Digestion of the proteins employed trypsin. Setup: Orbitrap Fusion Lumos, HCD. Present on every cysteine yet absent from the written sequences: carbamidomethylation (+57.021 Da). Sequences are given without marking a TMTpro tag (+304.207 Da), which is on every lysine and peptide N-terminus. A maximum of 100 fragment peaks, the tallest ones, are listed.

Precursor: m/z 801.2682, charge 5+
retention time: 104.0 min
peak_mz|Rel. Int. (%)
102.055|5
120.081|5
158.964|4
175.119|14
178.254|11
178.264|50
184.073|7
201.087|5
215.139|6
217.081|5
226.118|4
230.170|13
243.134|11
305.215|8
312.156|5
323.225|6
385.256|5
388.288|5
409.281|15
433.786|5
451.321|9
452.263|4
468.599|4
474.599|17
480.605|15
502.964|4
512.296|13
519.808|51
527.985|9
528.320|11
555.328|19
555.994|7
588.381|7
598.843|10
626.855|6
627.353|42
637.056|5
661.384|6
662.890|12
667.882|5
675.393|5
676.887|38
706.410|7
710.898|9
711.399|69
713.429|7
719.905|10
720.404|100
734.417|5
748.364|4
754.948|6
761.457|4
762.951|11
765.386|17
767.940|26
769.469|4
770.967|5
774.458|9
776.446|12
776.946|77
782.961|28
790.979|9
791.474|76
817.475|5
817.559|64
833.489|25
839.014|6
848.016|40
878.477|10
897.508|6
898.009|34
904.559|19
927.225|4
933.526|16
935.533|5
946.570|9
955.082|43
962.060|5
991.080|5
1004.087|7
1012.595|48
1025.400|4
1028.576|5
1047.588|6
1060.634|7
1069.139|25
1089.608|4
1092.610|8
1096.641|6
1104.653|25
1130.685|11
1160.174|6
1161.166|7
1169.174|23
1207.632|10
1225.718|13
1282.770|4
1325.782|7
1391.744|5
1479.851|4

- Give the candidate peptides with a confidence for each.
  KEGN(deam)ASGVSLLEALDTILPPTRPTDKPLR
Probability correct: 95%

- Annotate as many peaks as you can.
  {"b9++": 720.404, "b10++": 776.946, "y11++": 791.474, "b9-H2O++": 711.399, "y4+": 817.559, "b4++": 519.808, "y15++": 1012.595, "y14++": 955.082, "b7++": 627.353, "y12++": 848.016, "b8++": 676.887, "b12++": 898.009, "y11-NH3++": 782.961, "b10-H2O++": 767.940, "y17++": 1104.653, "b11++": 833.489, "y16++": 1069.139, "y18++": 1169.174, "b5++": 555.328, "y13++": 904.559, "b13++": 933.526, "y4++": 409.281, "y1+": 175.119, "y19++": 1225.718, "y7+": 1130.685, "y11+++ 13C": 528.320, "LE internal": 243.134, "b6++": 598.843, "y11+++": 527.985, "y14-NH3++": 946.570, "b5-NH3+": 1092.610, "intact tag": 305.215, "y16-NH3++": 1060.634, "y15-NH3++": 1004.087, "y21++": 1325.782, "TI internal": 215.139, "y12-H2O++": 839.014, "y18-H2O++": 1160.174, "b15++": 1047.588, "y3+": 385.256, "y14+++": 637.056, "y19+++": 817.475, "EA internal": 201.087, "b8-H2O++": 667.882, "y15+++": 675.393, "b2++": 433.786, "DT internal": 217.081, "imm E": 102.055, "PPTR internal": 452.263}